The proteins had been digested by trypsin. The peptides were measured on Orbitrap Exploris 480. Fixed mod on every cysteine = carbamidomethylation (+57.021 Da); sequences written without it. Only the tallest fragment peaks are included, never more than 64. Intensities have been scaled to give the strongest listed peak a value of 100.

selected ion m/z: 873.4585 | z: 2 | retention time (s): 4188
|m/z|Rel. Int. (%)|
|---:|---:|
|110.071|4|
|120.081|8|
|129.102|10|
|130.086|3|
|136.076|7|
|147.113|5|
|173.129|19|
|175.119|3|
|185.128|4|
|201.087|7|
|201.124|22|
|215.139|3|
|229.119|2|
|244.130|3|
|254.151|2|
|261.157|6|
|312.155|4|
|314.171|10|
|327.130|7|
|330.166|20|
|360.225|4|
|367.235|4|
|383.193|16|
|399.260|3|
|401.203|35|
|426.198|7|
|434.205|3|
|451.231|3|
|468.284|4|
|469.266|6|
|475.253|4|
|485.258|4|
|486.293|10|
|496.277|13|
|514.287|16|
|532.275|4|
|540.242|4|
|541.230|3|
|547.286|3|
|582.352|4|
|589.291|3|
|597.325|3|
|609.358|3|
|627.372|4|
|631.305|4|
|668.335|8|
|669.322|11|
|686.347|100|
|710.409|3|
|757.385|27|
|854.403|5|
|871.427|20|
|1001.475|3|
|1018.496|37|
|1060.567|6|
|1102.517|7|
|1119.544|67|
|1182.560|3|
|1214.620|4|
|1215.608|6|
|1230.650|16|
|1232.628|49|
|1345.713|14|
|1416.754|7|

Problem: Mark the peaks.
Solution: y1 +K (147.11); y2 +N (261.16); y3 +V (360.23); y4 +D (475.25); y5 +G (532.28); y6 +G (589.29); y7 +P (686.35); y8 +A (757.39); y9 +N (871.43); y10 +F (1018.50); y11 +T (1119.54); y12 +L (1232.63); y13 +L (1345.71); y14 +A (1416.75); b2 +SL (201.12); b3 +E (330.17); b4 +A (401.20); b5 +L (514.29); b6 +L (627.37); b10 (1060.57); y1-H2O (129.10); y1-NH3 (130.09); y2-NH3 (244.13); y7-H2O (668.34); y7-NH3 (669.32); y9-NH3 (854.40); y10-NH3 (1001.48); y11-NH3 (1102.52); y12-NH3 (1215.61); b3-H2O (312.16); b4-H2O (383.19); b5-H2O (496.28); b6-H2O (609.36); b7-H2O (710.41); a2 (173.13); a5 (486.29); internal-AL (185.13); internal-EA (201.09); internal-LT (215.14); internal-LEA (314.17); internal-PGGD (327.13); internal-ALLT (399.26); internal-PGGDV (426.20); internal-TFNA (434.21); internal-PGGDVN (540.24); imm. F (120.08)

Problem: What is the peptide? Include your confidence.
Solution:
- SLEALLTFNAPGGDVNK	firm, 99%

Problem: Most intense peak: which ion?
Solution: Ion y7 is the peak at m/z 686.347: the last 7 residues (PGGDVNK), charge 1+.

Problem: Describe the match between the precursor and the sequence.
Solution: Compared with the calculated m/z (873.4571), the error amounts to +1.7 ppm.